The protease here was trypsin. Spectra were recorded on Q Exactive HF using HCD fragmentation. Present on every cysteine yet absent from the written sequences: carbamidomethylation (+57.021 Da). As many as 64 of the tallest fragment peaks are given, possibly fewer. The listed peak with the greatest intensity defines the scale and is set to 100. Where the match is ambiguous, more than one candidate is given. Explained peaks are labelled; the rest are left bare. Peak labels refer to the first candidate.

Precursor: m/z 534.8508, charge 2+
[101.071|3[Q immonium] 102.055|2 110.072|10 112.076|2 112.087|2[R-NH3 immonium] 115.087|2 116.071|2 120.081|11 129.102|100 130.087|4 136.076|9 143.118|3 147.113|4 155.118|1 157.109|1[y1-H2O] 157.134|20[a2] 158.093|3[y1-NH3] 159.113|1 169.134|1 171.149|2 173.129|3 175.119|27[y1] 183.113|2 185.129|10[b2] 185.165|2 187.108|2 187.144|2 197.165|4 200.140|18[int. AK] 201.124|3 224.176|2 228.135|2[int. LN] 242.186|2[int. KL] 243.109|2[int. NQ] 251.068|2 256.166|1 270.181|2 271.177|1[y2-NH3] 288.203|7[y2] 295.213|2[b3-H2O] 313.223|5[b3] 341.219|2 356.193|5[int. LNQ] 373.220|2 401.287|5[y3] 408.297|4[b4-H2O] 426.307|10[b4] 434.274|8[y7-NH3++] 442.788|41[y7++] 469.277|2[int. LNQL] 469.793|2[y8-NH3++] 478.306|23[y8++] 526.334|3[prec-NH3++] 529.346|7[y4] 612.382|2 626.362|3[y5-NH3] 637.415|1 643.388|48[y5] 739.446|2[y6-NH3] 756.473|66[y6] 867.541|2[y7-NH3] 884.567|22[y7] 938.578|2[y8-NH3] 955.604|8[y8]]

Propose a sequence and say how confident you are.
LAKLNQLLR 99%

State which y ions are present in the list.
y1, y2, y3, y4, y5, y6, y7 and y8.